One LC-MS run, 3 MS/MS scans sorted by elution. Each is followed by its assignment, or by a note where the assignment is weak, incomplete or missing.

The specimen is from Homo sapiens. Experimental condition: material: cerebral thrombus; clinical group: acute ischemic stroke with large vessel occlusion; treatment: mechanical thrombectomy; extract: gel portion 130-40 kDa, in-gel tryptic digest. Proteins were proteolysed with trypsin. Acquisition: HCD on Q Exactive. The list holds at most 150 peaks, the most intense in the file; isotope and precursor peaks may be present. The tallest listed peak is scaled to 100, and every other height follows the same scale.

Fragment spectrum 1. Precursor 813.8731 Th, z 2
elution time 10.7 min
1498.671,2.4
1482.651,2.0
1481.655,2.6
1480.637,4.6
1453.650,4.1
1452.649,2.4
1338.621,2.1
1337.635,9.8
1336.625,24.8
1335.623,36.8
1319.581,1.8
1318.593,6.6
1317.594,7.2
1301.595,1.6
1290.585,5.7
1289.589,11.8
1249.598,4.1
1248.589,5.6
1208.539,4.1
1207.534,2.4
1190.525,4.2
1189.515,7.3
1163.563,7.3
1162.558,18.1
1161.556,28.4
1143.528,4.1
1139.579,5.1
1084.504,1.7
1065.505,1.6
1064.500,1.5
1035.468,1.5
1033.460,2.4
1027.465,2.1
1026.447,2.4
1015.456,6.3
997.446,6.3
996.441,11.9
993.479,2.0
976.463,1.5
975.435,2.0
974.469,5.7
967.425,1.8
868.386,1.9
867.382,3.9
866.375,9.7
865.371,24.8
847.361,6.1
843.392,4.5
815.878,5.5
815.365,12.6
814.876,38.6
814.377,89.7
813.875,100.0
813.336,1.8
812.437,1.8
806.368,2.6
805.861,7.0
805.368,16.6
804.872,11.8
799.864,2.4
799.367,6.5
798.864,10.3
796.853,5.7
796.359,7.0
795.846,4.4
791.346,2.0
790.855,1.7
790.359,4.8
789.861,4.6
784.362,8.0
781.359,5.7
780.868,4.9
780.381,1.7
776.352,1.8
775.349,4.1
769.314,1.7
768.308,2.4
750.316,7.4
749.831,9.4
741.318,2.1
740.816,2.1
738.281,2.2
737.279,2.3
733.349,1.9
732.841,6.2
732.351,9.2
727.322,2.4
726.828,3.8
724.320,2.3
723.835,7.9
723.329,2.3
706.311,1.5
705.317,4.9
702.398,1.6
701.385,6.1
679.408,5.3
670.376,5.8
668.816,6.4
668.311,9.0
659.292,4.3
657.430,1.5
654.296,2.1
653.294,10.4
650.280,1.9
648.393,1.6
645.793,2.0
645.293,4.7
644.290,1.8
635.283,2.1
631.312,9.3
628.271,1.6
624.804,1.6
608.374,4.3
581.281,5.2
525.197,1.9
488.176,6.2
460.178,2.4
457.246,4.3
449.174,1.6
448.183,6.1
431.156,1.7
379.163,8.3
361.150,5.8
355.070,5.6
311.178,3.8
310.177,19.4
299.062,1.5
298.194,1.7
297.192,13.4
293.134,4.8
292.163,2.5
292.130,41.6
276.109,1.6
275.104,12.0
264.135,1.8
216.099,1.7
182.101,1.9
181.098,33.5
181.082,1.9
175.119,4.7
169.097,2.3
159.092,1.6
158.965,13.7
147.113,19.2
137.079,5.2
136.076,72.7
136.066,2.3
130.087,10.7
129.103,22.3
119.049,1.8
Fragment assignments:
m/z 147.11: y1 +K
m/z 310.18: y2 +Y
m/z 457.25: y3 +F
m/z 631.31: y5 +SS
m/z 865.37: y7 +PD(+21.98)
m/z 1064.50: y9 +AK
m/z 1161.56: y10 +P
m/z 581.28: y10^2
m/z 1248.59: y11 +S
m/z 624.80: y11^2
m/z 1335.62: y12 +S
m/z 668.31: y12^2
m/z 732.35: y13^2 +Q
m/z 292.13: b2 +YQ
m/z 379.16: b3 +S
m/z 996.44: b9
m/z 659.29: b12^2 +SSF
m/z 1480.64: b13 +Y
m/z 740.82: b13^2
m/z 129.10: y1-18
m/z 130.09: y1-17
m/z 750.32: y6-18
m/z 847.36: y7-18
m/z 723.84: y13-17^2
m/z 275.10: b2-17
m/z 361.15: b3-18
m/z 448.18: b4-18
m/z 650.28: b12-18^2
m/z 264.14: a2
m/z 1452.65: a13
m/z 804.87: precursor-18^2
m/z 805.37: precursor-17^2
m/z 813.88: precursor^2
m/z 169.10: int(PA)
m/z 216.10: int(QS)
m/z 297.19: int(PAK)
m/z 136.08: imm Y
m/z 137.08: imm Y isotope
m/z 276.11: b2-17 isotope
m/z 293.13: b2 isotope
m/z 298.19: int(PAK) isotope
m/z 311.18: y2 isotope
m/z 668.82: y12^2 isotope
m/z 741.32: b13^2 isotope
m/z 814.38: precursor^2 isotope
m/z 814.88: precursor^2 2nd isotope
m/z 866.38: y7 isotope
m/z 867.38: y7 2nd isotope
m/z 868.39: y7 3rd isotope
m/z 997.45: b9 isotope
m/z 1065.51: y9 isotope
m/z 1162.56: y10 isotope
m/z 1163.56: y10 2nd isotope
m/z 1249.60: y11 isotope
m/z 1336.63: y12 isotope
m/z 1337.64: y12 2nd isotope
m/z 1453.65: a13 isotope
Best candidate: YQSSPAKPDSSFYK plus a sodium ion in place of a proton (+21.982 Da), site not determined (high)

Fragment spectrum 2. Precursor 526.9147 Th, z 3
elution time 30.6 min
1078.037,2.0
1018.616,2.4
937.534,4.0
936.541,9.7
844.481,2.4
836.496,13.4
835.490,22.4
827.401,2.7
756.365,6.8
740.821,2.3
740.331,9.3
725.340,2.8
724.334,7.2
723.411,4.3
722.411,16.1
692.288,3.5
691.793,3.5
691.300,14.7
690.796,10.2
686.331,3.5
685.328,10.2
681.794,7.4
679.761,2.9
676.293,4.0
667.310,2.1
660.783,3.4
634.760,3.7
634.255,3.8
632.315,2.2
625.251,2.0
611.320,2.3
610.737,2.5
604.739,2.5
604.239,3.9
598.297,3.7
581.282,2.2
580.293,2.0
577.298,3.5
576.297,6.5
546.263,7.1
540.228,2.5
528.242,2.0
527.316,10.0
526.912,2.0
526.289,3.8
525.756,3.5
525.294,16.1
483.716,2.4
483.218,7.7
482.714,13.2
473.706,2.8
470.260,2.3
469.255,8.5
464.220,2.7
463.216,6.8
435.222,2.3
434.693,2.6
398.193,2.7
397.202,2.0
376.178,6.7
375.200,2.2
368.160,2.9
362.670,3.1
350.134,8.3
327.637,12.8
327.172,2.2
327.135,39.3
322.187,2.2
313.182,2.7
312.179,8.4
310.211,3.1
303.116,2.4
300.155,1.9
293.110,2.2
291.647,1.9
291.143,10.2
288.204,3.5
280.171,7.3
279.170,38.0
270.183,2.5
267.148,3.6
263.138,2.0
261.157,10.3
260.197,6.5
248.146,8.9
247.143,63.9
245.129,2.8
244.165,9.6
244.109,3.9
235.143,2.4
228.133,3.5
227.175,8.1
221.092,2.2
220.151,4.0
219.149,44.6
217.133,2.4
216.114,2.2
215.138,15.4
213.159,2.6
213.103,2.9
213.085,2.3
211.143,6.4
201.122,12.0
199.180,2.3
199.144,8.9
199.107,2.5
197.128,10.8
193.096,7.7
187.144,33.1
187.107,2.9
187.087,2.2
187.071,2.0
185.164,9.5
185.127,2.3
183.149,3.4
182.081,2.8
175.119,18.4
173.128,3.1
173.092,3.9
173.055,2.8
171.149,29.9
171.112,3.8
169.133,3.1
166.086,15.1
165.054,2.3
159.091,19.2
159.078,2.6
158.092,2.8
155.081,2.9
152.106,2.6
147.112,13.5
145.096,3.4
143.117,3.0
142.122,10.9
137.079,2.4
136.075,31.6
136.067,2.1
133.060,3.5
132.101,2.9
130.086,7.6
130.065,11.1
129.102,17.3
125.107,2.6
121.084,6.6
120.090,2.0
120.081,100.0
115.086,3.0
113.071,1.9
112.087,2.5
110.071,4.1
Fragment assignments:
m/z 175.12: y1 +R
m/z 322.19: y2 +F
m/z 469.26: y3 +F
m/z 598.30: y4 +E
m/z 685.33: y5 +S
m/z 756.37: y6 +A
m/z 827.40: y7 +A
m/z 540.23: y9^2 +D(+37.95)V
m/z 634.26: y11^2 +GM
m/z 690.80: y12^2 +I
m/z 740.33: y13^2 +V
m/z 199.14: b2 +VV
m/z 158.09: y1-17
m/z 580.29: y4-18
m/z 291.14: y4-17^2
m/z 667.31: y5-18
m/z 625.25: y11-18^2
m/z 681.79: y12-18^2
m/z 171.15: a2
m/z 526.91: precursor^3
m/z 270.18: int(VIG)
m/z 112.09: imm R-17
m/z 120.08: imm F
m/z 121.08: imm F isotope
m/z 291.65: y4-17^2 isotope
m/z 470.26: y3 isotope
m/z 634.76: y11^2 isotope
m/z 686.33: y5 isotope
m/z 691.30: y12^2 isotope
Best candidate: VVIGMDVAASEFFR with a calcium ion in place of two protons (+37.947 Da); the site is not settled (moderate)

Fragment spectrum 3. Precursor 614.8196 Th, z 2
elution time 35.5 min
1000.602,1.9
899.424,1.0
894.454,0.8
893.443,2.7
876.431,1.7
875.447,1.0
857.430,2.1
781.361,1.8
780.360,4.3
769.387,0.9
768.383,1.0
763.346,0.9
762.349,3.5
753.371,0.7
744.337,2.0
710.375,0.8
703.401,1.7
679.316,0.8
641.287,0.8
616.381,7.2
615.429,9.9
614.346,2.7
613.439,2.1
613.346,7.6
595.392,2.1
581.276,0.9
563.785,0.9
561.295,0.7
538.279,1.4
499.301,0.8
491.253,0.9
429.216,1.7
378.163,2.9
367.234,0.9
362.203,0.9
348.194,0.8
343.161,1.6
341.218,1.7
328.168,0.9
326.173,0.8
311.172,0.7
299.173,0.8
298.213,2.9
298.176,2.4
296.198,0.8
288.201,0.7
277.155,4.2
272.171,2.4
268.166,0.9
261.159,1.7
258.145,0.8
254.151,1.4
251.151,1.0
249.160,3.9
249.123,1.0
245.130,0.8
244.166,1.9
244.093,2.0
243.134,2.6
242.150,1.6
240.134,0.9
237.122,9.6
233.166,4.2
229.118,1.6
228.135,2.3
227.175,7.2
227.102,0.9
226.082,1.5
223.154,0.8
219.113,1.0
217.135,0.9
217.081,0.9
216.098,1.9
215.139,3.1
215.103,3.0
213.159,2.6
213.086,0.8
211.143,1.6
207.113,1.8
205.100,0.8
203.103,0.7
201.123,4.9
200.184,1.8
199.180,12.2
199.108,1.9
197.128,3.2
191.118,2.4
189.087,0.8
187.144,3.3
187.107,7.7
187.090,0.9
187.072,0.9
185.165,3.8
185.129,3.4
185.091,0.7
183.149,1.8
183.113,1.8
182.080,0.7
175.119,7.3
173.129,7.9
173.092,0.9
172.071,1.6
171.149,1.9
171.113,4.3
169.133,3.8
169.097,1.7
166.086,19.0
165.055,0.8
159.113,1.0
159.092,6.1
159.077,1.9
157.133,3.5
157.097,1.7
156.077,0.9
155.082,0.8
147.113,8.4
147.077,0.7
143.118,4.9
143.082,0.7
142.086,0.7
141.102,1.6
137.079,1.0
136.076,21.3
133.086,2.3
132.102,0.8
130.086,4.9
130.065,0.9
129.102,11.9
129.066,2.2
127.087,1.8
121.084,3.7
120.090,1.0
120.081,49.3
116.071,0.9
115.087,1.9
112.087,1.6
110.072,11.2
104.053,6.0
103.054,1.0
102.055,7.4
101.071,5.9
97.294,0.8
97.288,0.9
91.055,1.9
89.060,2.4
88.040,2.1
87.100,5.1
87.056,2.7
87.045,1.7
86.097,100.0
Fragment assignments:
m/z 166.09: y1 +F
m/z 237.12: y2 +A
m/z 199.11: b2 +TP
m/z 298.18: b3 +V
m/z 429.22: b4 +M
m/z 780.36: b7 +STY
m/z 893.44: b8 +L
m/z 219.11: y2-18
m/z 762.35: b7-18
m/z 171.11: a2
m/z 169.13: int(PV-28)
m/z 185.17: int(LV-28)
m/z 189.09: int(ST)
m/z 197.13: int(PV)
m/z 213.16: int(LV)
m/z 249.16: int(YL-28)
m/z 277.16: int(YL)
m/z 328.17: int(PVM)
m/z 679.32: int(PVMSTY)
m/z 86.10: imm L/I
m/z 104.05: imm M
m/z 120.08: imm F
m/z 136.08: imm Y
m/z 87.10: imm L/I isotope
m/z 121.08: imm F isotope
m/z 137.08: imm Y isotope
m/z 763.35: b7-18 isotope
m/z 781.36: b7 isotope
m/z 894.45: b8 isotope
Best candidate: TPVMSTYLVAF (moderate)